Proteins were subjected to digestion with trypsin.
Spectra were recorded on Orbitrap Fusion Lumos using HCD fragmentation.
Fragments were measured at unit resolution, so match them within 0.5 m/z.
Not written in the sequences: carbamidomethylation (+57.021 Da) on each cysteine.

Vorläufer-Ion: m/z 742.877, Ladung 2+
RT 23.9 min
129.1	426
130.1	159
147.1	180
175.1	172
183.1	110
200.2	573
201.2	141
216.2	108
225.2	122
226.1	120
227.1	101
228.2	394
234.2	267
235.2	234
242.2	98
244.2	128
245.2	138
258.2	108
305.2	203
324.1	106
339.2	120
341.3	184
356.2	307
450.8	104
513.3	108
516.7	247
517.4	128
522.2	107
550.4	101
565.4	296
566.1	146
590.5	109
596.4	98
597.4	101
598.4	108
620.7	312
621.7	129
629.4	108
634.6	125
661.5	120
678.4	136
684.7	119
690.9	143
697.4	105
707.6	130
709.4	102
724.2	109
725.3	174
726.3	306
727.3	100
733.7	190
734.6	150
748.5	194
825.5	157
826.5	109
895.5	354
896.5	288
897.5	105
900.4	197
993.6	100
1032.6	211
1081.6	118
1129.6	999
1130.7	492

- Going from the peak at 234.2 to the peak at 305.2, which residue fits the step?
  Peak-to-peak difference 71.0; matches alanine (A), residue mass 71.0.

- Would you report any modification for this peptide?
  No modification to report.

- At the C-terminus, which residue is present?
  K (lysine).

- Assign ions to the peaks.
  y1-H2O at 129.1, y1 at 147.1, a2 at 200.2, y2-H2O at 216.2, b2 at 228.2, y2 at 234.2, y3 at 305.2, b3-NH3 at 339.2, b3 at 356.2, y10²⁺ at 565.4, b5 at 590.5, y11²⁺ at 629.4, y6 at 661.5, y7 at 748.5, y8 at 895.5, y9 at 1032.6, b9 at 1081.6, y10 at 1129.6, y10+i at 1130.7

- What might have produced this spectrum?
  NLQPHFSEQVASK (99%)